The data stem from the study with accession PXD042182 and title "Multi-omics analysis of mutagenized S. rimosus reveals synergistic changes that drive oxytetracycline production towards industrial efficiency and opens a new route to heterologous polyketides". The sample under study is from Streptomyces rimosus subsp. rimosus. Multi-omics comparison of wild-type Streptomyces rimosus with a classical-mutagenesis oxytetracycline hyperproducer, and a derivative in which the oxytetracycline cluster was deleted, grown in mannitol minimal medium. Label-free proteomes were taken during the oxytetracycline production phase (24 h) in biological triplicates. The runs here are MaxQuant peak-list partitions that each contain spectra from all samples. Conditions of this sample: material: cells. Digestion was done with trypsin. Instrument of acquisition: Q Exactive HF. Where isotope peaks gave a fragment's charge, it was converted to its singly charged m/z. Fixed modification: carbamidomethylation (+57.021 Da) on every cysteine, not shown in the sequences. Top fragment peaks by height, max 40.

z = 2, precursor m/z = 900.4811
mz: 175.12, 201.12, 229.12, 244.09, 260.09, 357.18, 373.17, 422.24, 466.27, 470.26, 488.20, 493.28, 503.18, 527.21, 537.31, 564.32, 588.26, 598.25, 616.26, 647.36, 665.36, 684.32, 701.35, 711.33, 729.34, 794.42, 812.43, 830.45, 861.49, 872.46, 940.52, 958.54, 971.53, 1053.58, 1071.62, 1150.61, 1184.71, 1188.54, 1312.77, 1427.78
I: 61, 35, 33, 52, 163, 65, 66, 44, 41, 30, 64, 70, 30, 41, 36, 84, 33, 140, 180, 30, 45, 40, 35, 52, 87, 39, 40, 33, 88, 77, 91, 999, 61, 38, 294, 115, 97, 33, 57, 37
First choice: SGDLDGAILPPNLAATFK [secure, 99%]
Formula: C81H130N20O26
Calculated mass: 1798.9465 Da
Precursor mass error: +0.6 ppm
Bond coverage: 9 of 17
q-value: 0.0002
Source protein: Oligopeptide-binding protein AppA (appA1, A0ABY3YTY8)
Explained peaks: 201.12 = int DL-CO | 229.12 = int DL | 244.09 = int DGA | 260.09 = b3 | 357.18 = int LDGA | 373.17 = b4 | 422.24 = int LPPN | 466.27 = y4 | 488.20 = b5 | 493.28 = int PPNLA | 527.21 = b6-H2O | 537.31 = y5 | 564.32 = int PPNLAA | 588.26 = a7 | 598.25 = b7-H2O | 616.26 = b7 | 701.35 = a8 | 711.33 = b8-H2O | 729.34 = b8 | 861.49 = y8 | 940.52 = y9-H2O | 958.54 = y9 | 1071.62 = y10 | 1184.71 = y11 | 1312.77 = y13 | 1427.78 = y14